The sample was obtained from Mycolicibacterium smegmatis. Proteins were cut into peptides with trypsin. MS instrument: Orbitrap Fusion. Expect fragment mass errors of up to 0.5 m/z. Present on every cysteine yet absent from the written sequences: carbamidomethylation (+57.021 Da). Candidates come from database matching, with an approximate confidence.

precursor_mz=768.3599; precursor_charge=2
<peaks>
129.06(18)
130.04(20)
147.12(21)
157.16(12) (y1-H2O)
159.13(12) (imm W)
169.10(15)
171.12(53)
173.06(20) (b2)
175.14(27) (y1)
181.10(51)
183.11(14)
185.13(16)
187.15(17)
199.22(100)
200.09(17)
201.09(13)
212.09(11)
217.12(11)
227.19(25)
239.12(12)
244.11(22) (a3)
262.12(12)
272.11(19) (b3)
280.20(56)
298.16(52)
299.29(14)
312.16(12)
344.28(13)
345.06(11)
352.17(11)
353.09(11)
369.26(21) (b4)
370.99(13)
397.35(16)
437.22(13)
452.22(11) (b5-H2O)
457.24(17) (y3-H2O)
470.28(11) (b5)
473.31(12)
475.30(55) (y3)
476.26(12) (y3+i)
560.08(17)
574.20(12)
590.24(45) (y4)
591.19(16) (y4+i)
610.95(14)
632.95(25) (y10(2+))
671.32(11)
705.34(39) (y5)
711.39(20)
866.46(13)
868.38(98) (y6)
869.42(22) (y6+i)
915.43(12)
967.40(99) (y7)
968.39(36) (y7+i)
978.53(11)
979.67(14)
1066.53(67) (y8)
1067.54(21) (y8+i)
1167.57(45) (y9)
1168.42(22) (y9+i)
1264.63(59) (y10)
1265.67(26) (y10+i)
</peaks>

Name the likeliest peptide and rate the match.
DGVPTVVYDDWNR
Estimated probability: 0.99

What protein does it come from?
Sulfurtransferase (MSMEG_3238, A0QXB3), residues 90 to 102.

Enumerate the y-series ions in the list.
y1, y3, y4, y5, y6, y7, y8, y9 and y10.

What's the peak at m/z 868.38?
m/z 868.38 is due to y6, that is, the last 6 residues (YDDWNR), charge 1+.